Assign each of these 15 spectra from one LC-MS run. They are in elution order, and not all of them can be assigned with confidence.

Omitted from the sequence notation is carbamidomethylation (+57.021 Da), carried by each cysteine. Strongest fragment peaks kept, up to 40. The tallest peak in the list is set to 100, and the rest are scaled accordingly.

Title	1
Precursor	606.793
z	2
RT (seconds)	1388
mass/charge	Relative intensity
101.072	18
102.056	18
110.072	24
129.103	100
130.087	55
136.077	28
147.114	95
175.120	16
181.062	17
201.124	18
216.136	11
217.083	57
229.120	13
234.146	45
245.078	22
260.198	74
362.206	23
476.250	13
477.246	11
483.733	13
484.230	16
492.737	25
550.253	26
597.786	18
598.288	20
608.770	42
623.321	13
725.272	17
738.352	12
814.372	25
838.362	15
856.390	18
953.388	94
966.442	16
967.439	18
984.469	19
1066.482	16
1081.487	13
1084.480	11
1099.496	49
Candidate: IDQDESKDLK and a sodium ion in place of a proton (+21.982 Da), position not fixed by the fragments
ID confidence: 90%
Taxon: Candida albicans
Peak annotations:
129.103: y1-H2O
147.114: y1
953.388: b8
260.198: y2
130.087: y1-NH3
1099.496: y9
550.253: y9(2+)
492.737: y8(2+)
598.288: parent-H2O(2+) M+1
984.469: y8
201.124: a2
967.439: y8-NH3
597.786: parent-H2O(2+)
101.072: imm Q
1066.482: b9
838.362: b7
1081.487: y9-H2O
483.733: y8-H2O(2+)
229.120: b2
216.136: int SK

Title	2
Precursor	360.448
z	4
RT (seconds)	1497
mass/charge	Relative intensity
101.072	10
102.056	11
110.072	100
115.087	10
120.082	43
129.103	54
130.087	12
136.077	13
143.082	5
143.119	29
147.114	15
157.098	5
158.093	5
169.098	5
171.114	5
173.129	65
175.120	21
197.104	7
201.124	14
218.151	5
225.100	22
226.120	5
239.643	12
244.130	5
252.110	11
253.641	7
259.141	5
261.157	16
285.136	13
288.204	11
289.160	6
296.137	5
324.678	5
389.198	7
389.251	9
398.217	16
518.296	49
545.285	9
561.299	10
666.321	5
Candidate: KGISHAAEVFHNK at M+1
ID confidence: 85%
Intensity explained: 48%; Taxon: Candida albicans
Peak annotations:
110.072: imm H
129.103: y1-H2O
120.082: imm F
261.157: y2
398.217: y3
147.114: y1
130.087: y1-NH3
102.056: imm E
545.285: y4
389.198: b8-NH3(2+)
253.641: b5-NH3(2+)
289.160: b6-NH3(2+)
169.098: b2-NH3
296.137: int SHA
324.678: b7-NH3(2+)
244.130: y2-NH3

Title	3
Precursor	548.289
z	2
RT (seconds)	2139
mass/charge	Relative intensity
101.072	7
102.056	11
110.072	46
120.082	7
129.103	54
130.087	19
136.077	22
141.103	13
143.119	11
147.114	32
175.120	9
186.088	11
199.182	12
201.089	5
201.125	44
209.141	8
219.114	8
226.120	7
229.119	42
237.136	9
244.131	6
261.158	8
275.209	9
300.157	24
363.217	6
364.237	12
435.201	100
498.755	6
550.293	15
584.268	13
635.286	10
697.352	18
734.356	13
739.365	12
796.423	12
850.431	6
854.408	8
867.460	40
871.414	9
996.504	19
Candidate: VEAVLGETQK with a sodium ion in place of a proton (+21.982 Da); the site is not settled
ID confidence: 90%
Taxon: Candida albicans
Peak annotations:
129.103: y1-H2O
201.125: a2
229.119: b2
867.460: y8
147.114: y1
300.157: b3
130.087: y1-NH3
996.504: y9
697.352: y6
584.268: y5
796.423: y7
102.056: imm E
101.072: imm Q
850.431: y8-NH3
498.755: y9(2+)

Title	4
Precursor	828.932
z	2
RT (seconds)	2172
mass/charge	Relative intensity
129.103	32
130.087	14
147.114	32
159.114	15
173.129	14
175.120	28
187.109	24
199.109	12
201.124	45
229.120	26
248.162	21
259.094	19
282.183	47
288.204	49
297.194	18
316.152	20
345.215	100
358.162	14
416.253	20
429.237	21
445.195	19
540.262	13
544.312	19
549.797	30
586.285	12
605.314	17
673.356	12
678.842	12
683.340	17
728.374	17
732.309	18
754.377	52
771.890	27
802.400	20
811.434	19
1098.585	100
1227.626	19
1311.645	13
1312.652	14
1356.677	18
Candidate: ISVEEPAKEEGAAPTK at M+1
ID confidence: 99%
Intensity explained: 80%; Taxon: Candida albicans
Peak annotations:
1098.585: y11
345.215: y3
282.183: b3-H2O
201.124: b2
147.114: y1
129.103: y1-H2O
549.797: y11(2+)
771.890: y15(2+)
229.120: int VE
187.109: int SV
429.237: b4
248.162: y2
316.152: int SVE
802.400: y8
416.253: y4
445.195: int SVEE
544.312: y6
259.094: int EE
1227.626: y12
297.194: int PAK
1356.677: y13
728.374: y14(2+)
605.314: y12-H2O(2+)
159.114: int SV-CO
130.087: y1-NH3
173.129: a2
1312.652: b13 M+1
358.162: int VEE
1311.645: b13
678.842: y13(2+)
673.356: y7
199.109: int PT

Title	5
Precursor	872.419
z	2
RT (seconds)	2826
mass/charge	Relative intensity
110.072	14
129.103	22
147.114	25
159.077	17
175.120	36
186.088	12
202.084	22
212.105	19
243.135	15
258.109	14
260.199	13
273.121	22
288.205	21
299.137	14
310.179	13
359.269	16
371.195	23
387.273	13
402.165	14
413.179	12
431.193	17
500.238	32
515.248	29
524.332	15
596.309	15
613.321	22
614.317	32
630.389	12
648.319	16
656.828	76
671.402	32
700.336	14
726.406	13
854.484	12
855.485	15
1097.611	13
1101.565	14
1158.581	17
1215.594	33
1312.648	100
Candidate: ASANSPGGGGNSDFHVLR at M+1
ID confidence: 99%
Intensity explained: 59%; Taxon: Candida albicans
Peak annotations:
1312.648: y13
656.828: y13(2+)
175.120: y1
1215.594: y12
671.402: y5
202.084: int NS
273.121: int SAN
288.205: y2
212.105: b3-H2O
1158.581: y11
431.193: b5
159.077: b2
648.319: y13-NH3(2+)
524.332: y4
700.336: y14(2+)
110.072: imm H
299.137: int NSP
387.273: y3
413.179: b5-H2O
186.088: int AN

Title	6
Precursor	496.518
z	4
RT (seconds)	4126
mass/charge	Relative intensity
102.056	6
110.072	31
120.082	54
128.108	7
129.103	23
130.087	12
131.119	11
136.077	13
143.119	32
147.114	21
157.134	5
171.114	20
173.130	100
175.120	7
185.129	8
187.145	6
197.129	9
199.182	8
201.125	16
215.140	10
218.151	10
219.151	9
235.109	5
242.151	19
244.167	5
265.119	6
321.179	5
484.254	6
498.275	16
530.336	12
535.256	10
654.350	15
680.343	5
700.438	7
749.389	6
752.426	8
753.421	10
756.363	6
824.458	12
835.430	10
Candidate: SLLNN(+0.98)SHLLHQIQHEAK
ID confidence: 35%
Alternative assignments: SLLN(+0.98)NSHLLHQIQHEAK (confidence 35%); SLLNNSHLLHQIQ(+0.98)HEAK (confidence 5%); SLLNNSHLLHQ(+0.98)IQHEAK (confidence 5%)
The fragments leave the site open.
Taxon: Candida albicans
Peak annotations, taking the likeliest candidate:
173.130: a2
110.072: imm H
129.103: y1-H2O
147.114: y1
201.125: b2
130.087: y1-NH3
835.430: y14(2+)
218.151: y2
484.254: y4
102.056: imm E

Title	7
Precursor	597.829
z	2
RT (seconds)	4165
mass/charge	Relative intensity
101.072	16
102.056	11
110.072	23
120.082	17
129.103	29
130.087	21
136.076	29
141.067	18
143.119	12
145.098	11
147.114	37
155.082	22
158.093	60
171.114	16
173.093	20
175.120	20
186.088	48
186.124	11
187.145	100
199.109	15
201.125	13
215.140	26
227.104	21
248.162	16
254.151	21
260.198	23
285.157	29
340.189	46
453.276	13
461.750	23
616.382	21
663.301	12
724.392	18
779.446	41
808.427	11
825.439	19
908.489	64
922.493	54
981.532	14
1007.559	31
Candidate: ATVPTTFSEIK at M+1
ID confidence: 99%
Intensity explained: 32%; Taxon: Candida albicans
Peak annotations:
922.493: y8
147.114: y1
129.103: y1-H2O
260.198: y2
461.750: y8(2+)
155.082: b2-H2O
130.087: y1-NH3
254.151: b3-H2O
173.093: b2
825.439: y7
724.392: y6
120.082: imm F
663.301: int PTTFSE
145.098: a2
102.056: imm E

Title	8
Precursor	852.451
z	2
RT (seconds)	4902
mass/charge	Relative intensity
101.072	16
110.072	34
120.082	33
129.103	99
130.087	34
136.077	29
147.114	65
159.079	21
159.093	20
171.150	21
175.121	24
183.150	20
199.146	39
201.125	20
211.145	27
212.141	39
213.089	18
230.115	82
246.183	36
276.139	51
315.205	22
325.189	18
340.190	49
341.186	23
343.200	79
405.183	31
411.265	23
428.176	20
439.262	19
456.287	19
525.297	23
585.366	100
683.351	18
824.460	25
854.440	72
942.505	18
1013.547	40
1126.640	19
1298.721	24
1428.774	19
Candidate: M(+15.99)KETAIANGWPLEVK at M+1
ID confidence: 99%
Intensity explained: 48%; Taxon: Candida albicans
Peak annotations:
585.366: y5
129.103: y1-H2O
147.114: y1
276.139: b2
340.190: int PLE
1013.547: y9
212.141: b2-CH4SO
246.183: y2
130.087: y1-NH3
405.183: b3
1298.721: y12
341.186: b3-CH4SO
159.093: imm W
1126.640: y10
439.262: int PLEV
942.505: y8

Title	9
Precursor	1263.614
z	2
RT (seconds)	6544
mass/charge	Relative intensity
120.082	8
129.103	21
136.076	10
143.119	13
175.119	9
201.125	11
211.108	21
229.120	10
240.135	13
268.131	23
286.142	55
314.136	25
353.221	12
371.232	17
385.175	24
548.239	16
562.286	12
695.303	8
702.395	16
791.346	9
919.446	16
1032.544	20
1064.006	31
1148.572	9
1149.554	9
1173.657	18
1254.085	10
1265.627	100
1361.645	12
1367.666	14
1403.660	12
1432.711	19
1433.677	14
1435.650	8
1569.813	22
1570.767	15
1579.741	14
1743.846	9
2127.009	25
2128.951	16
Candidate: EVGIPTDAYFAVDDIKNDGSAAEK at M+1
ID confidence: 90%
Intensity explained: 54%; Taxon: Candida albicans
Peak annotations:
286.142: b3
1064.006: y20(2+)
314.136: int PTD
2127.009: y20
385.175: int PTDA
268.131: b3-H2O
211.108: b2-H2O
129.103: y1-H2O
1032.544: y10
1432.711: y14
919.446: y9
548.239: int PTDAY
1579.741: y15
562.286: y6
1361.645: y13
201.125: a2
229.120: b2
1254.085: parent-H2O(2+)
136.076: imm Y
791.346: y8
120.082: imm F

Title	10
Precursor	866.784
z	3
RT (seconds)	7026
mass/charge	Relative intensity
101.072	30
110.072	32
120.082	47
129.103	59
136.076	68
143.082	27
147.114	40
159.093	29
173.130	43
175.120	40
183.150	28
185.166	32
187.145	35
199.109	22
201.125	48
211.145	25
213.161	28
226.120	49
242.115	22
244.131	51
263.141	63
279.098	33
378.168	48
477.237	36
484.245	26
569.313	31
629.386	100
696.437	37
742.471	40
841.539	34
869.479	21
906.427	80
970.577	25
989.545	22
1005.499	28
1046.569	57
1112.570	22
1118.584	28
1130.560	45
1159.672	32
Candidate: AATINDIDNNKEAEQEVLPILMR at M+1
ID confidence: 85%
Intensity explained: 25%; Taxon: Candida albicans
Peak annotations:
629.386: y5
244.131: b3
226.120: b3-H2O
742.471: y6
175.120: y1
841.539: y7
101.072: imm Q
143.082: b2
970.577: y8

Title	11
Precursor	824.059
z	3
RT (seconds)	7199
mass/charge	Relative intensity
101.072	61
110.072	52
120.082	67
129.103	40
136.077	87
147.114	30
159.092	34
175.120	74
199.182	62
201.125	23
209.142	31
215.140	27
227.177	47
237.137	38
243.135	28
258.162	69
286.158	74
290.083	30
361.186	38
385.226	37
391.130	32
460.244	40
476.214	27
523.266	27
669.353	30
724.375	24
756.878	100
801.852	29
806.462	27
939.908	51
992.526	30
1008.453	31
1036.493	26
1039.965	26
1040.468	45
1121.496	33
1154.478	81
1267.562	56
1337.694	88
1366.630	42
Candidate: ILYSIFEHQFWCRPDDADR at M+2
ID confidence: 90%
Intensity explained: 41%; Taxon: Candida albicans
Peak annotations:
136.077: imm Y
175.120: y1
120.082: imm F
199.182: a2
101.072: imm Q
110.072: imm H
939.908: y14(2+)
227.177: b2
1040.468: y16(2+) M+1
361.186: y3
159.092: imm W
1121.496: y17(2+)
801.852: y12(2+)
476.214: y4
1039.965: y16(2+)

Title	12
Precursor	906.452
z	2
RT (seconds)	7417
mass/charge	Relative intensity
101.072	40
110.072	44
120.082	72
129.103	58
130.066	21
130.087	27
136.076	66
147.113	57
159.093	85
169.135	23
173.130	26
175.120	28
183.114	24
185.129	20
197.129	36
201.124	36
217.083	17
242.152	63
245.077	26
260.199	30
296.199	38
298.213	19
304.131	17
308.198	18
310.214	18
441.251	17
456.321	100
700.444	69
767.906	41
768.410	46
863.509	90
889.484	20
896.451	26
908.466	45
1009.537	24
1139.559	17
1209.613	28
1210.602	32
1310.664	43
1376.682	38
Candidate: unknown

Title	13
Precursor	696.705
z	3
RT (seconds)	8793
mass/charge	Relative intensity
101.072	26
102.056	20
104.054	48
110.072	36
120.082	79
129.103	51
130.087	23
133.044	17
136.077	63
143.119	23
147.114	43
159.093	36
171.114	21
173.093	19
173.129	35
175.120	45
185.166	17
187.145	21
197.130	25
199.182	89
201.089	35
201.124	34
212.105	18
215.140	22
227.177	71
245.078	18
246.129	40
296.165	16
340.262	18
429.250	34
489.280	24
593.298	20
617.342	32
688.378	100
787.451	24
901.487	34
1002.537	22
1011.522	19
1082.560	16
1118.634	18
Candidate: LIILDEADAMTNVAQNSLR at M+1
ID confidence: 99%
Intensity explained: 41%; Taxon: Candida albicans
Peak annotations:
688.378: y6
199.182: a2
227.177: b2
104.054: imm M
175.120: y1
901.487: y8
617.342: y5
101.072: imm Q
489.280: y4
787.451: y7
1002.537: y9
102.056: imm E
340.262: b3

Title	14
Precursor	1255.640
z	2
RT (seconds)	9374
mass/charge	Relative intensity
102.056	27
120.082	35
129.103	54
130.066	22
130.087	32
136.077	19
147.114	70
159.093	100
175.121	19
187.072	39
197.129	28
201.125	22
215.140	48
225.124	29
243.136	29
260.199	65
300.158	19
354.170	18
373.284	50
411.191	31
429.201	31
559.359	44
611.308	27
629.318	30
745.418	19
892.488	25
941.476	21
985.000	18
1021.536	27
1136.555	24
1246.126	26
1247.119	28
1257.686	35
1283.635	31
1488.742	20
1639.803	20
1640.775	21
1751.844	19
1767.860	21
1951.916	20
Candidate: ELEGLSLQNNKFDEFGEWLLK at M+1
ID confidence: 65%
Alternative assignments: ELEGLSLQN(+0.98)NKFDEFGEWLLK (confidence 15%); ELEGLSLQNN(+0.98)KFDEFGEWLLK (confidence 15%)
The extra dalton could be deamidation or an isotope peak.
Taxon: Candida albicans
Peak annotations, taking the likeliest candidate:
159.093: imm W
147.114: y1
260.199: y2
129.103: y1-H2O
373.284: y3
215.140: a2
559.359: y4
187.072: int EG
120.082: imm F
130.087: y1-NH3
429.201: b4
1283.635: y10
411.191: b4-H2O
629.318: b6
225.124: b2-H2O
243.136: b2
102.056: a1
1021.536: y8
611.308: b6-H2O
1246.126: parent-H2O(2+)
892.488: y7
1136.555: y9
201.125: int LS
1767.860: y14
1488.742: b13
1639.803: y13
300.158: int LEG
745.418: y6
354.170: b3-H2O

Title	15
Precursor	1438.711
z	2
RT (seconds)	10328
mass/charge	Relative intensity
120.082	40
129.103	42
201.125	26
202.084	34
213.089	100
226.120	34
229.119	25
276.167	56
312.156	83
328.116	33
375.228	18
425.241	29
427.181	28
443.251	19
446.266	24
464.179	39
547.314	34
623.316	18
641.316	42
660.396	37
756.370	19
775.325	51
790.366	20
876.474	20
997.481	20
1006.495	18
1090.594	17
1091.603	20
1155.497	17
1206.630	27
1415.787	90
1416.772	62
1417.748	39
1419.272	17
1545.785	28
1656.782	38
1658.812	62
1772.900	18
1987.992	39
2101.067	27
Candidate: NSFDPDVLTDINEPIDTLTDLTAVEK at M+1
ID confidence: 80%
Alternative assignments: NSFDPDVLTDIN(+0.98)EPIDTLTDLTAVEK (confidence 5%)
The extra dalton could be deamidation or an isotope peak.
Taxon: Candida albicans
Peak annotations, taking the likeliest candidate:
1415.787: y13
312.156: int PDV
775.325: b7
129.103: y1-H2O
641.316: int PDVLTD
120.082: imm F
1987.992: y18
464.179: b4
660.396: y6
547.314: y5
202.084: b2
328.116: int DPD
425.241: int PDVL
1206.630: y22(2+)
2101.067: y19
446.266: y4
1091.603: y20-H2O(2+)
876.474: y8
443.251: int LTDI
375.228: y3
1090.594: y10

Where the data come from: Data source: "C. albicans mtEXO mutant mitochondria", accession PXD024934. Organism: Candida albicans. The sample: material: isolated mitochondria; extract: FASP trypsin digest. The protein sample was treated with trypsin for digestion. Spectra were recorded on LTQ Orbitrap Elite using HCD fragmentation.